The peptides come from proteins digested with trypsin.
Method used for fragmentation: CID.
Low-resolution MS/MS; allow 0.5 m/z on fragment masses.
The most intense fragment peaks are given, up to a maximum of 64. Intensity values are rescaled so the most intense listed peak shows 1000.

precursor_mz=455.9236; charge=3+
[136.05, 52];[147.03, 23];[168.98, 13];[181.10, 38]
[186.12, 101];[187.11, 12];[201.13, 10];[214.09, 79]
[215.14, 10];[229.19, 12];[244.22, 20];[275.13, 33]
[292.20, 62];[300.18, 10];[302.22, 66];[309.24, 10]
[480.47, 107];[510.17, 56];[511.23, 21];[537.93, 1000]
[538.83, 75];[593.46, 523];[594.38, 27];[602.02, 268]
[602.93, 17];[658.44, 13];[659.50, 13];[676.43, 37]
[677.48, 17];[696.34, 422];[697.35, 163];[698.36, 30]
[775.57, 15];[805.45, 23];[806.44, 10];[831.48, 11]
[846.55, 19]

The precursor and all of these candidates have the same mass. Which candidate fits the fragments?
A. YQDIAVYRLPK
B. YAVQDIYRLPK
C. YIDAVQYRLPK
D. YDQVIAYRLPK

YQDIAVYRLPK, option A.

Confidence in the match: almost certain, 99%
Interpreted peaks:
147.03 → y1 +K
676.43 → y5
846.55 → y7 +AV
480.47 → y8(2+) +I
537.93 → y9(2+) +D
602.02 → y10(2+) +Q
292.20 → b2 +YQ
275.13 → b2-17
677.48 → y5 M+1